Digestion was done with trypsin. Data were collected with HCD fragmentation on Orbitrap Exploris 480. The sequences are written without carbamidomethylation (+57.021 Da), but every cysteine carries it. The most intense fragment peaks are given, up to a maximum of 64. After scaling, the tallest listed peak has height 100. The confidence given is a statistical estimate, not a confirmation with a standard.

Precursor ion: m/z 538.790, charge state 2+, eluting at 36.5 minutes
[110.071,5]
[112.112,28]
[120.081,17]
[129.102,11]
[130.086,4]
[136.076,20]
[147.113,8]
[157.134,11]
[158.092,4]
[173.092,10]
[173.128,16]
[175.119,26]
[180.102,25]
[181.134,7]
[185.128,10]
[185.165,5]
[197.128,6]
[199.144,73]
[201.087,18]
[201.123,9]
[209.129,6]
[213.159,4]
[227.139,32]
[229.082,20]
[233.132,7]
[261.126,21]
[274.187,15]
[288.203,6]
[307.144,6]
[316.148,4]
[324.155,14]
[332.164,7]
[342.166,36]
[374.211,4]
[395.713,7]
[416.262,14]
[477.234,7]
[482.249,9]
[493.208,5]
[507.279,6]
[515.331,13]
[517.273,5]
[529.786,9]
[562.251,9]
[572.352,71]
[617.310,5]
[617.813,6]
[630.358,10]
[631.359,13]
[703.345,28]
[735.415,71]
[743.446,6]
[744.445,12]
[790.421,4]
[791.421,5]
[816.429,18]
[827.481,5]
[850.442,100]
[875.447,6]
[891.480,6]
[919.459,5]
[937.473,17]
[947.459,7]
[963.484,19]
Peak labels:
175.119,y1
288.203,y2
416.262,y3
515.331,y4
572.352,y5
735.415,y6
850.442,y7
937.473,y8
227.139,b2
342.166,b3
562.251,b5
158.092,y1-NH3
919.459,y8-H2O
209.129,b2-H2O
324.155,b3-H2O
112.112,a1
199.144,a2
529.786,prec-H2O²⁺
136.076,immonium Y
Plausible peptides:
1) [Delta:H(2)C(2)]-LSDYGVQLR (prob. 85%)
Modifications: an acetaldehyde adduct on the N-terminus; Theoretical neutral mass: 1075.5662 Da; Bonds covered: 8 of 8; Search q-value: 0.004; Measured neutral mass: 1075.565 Da; Order not shown by the fragments: none